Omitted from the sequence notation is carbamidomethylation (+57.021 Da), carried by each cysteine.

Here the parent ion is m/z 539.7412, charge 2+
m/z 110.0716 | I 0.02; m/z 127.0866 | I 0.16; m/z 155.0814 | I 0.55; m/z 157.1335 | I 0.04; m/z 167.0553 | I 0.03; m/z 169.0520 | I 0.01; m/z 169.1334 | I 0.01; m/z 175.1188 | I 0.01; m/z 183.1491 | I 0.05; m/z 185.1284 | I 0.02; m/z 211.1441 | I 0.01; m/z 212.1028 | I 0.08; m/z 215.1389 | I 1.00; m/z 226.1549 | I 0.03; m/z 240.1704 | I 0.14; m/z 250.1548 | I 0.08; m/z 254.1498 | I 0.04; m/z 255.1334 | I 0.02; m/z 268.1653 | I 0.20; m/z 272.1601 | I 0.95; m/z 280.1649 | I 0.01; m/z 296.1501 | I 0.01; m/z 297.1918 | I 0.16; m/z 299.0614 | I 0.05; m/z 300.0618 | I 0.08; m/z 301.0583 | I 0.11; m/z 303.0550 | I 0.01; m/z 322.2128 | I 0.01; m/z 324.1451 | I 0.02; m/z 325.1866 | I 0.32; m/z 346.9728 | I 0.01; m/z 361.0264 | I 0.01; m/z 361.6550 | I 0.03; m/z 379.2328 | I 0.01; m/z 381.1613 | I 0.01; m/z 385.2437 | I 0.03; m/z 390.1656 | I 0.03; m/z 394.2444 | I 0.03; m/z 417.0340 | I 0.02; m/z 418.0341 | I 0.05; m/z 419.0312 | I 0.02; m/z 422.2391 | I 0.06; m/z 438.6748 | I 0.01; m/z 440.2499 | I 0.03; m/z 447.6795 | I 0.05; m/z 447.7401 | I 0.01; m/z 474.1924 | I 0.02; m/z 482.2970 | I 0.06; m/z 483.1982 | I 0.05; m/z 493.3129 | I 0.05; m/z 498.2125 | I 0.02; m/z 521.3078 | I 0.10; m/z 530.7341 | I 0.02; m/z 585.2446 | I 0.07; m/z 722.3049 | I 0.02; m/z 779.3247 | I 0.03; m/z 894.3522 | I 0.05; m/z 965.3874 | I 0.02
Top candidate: LADGHSCYR [95%]
Modified residues: only the fixed ones
Formula: C44H67N15O15S
Precursor error: +1.5 ppm
Explained intensity: 28%
Cleavages seen: 7 of 8
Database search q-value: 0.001
Termini: one end was not made by the enzyme
Labelled peaks: a3 (272.1601) | y4 (585.2446) | y8^2 (483.1982) | y7^2 (447.6795) | y7 (894.3522) | a2 (157.1335) | y6 (779.3247) | y6^2 (390.1656) | y5^2 (361.6550) | H immonium (110.0716) | b2 (185.1284) | y8 (965.3874) | precursor-H2O^2 (530.7341) | y8-H2O^2 (474.1924) | y3 (498.2125) | y5 (722.3049) | y1 (175.1188) | y7-H2O^2 (438.6748) | y6-H2O^2 (381.1613)

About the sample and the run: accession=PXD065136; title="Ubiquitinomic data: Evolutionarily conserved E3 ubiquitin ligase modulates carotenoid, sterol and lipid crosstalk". organism=Phaffia rhodozyma. Proteins were extracted from 12 h cultures in urea buffer, alkylated with iodoacetamide, digested with trypsin and desalted on C18. K-ε-GG peptides were enriched by antibody. Analysis used nanoLC C18 on a Q Exactive HF-X in positive mode, DDA top20 with HCD. The sample: strain: CBS 6938; genotype: wild type; material: cells; time: 12 h culture; extract: K-ε-GG ubiquitin remnant peptide enrichment. Digested with trypsin. Instrument: Q Exactive HF-X (fragmentation by HCD).